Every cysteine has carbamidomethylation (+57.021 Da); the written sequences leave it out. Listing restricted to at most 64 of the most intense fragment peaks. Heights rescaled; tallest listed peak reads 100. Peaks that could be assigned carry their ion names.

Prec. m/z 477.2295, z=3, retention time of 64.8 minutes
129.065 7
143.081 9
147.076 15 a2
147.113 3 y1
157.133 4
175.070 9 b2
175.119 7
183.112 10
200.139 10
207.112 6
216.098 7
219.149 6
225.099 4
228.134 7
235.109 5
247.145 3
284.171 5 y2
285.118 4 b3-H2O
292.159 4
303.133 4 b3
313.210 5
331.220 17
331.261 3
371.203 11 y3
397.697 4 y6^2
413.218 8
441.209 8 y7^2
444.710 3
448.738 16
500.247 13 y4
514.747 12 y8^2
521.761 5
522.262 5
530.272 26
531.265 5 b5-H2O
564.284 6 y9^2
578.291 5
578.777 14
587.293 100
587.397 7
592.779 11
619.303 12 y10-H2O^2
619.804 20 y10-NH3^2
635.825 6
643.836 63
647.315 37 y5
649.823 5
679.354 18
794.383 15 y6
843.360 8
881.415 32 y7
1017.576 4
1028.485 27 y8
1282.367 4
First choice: SSQVFSFFESHK - 0.99
Mass error: -0.5 ppm
Cleavages seen: 10 of 11
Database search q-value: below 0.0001
Protein: Aminopeptidase (pepN, A0A0D8FXE1)
Residues: 802-813
Neutral mass: 1428.667 Da
Stretches of unproven order: none

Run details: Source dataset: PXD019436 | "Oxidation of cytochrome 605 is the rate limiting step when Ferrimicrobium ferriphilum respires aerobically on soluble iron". Material from Ferrimicrobium acidiphilum DSM 19497 was analysed. Experimental condition: strain: DSM 19497; material: cells. The digesting enzyme was trypsin. Fragmentation: HCD; instrument: Orbitrap Fusion.